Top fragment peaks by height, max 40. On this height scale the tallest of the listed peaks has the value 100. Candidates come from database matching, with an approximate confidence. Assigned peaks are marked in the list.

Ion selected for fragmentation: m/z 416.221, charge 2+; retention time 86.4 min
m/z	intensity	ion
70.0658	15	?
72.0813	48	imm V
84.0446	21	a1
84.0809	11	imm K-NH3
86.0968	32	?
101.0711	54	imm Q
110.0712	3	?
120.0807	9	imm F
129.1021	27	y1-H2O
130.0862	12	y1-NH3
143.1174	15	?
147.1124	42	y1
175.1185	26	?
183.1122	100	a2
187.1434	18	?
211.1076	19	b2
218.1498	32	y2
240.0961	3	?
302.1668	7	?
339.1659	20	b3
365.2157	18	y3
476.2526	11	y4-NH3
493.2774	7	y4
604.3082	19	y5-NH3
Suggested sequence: [-17.0265]-QVQQFAK
Confidence: 99%
Elemental formula: C38H58N10O11
Calculated monoisotopic mass: 830.4287 Da
Explained intensity: 79%
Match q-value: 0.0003
Protein: Succinate--CoA ligase [ADP-forming] subunit beta (sucC, Q88FB2)
Location: 173-179
Protein's organism: Pseudomonas putida

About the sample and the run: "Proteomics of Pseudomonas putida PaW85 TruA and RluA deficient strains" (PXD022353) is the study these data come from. The sample originates from Pseudomonas putida KT2440. Recorded for this sample: strain: PaW85 (KT2440 isogenic); material: whole cells; genotype: wild type; medium: M9 glucose + casamino acids; time: mid-log phase. Proteins were subjected to digestion with trypsin. The instrument was LTQ Orbitrap XL.